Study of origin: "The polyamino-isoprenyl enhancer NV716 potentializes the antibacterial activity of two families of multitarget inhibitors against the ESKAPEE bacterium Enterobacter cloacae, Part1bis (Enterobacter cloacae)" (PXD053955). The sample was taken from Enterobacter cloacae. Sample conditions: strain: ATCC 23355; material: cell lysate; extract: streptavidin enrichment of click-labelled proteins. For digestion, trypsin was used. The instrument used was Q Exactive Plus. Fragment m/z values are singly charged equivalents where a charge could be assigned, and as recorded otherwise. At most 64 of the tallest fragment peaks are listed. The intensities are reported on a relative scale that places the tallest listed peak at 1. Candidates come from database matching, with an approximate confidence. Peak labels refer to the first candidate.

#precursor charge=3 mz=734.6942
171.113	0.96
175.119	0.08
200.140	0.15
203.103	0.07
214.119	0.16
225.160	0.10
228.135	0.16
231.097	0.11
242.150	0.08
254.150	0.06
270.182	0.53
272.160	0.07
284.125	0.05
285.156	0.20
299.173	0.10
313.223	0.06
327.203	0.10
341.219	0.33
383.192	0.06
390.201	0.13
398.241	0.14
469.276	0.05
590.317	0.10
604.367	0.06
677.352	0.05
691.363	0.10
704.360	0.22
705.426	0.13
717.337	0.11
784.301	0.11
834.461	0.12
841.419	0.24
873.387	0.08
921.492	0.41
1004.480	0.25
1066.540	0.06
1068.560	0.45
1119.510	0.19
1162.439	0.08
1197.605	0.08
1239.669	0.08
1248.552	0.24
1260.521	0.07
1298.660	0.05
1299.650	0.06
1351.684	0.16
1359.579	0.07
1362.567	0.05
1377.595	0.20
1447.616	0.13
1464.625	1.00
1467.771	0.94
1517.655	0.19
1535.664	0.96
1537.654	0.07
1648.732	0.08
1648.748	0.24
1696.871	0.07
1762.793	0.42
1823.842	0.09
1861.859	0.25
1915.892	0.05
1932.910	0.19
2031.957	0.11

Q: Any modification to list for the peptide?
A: None.

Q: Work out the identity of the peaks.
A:
390.20 y3
590.32 y5
704.36 y6
841.42 y7
1004.48 y8
1119.51 y9
1248.55 y10
1377.60 y11
1464.63 y12
1535.66 y13
1648.75 y14
1762.79 y15
1861.86 y16
1932.91 y17
2031.96 y18
171.11 b2
270.18 b3
341.22 b4
1359.58 y11-H2O
1517.66 y13-H2O
873.39 y15-NH3^2
1066.54 b11-NH3
313.22 a4
200.14 internal NL-CO
214.12 internal VN
228.14 internal NL
254.15 internal LAS-H2O
272.16 internal LAS
285.16 internal AVN
299.17 internal NLA
327.20 internal VNL
398.24 internal AVNL

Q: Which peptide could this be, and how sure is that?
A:
* AVVAVNLASEEDYHNSLNEK (very high)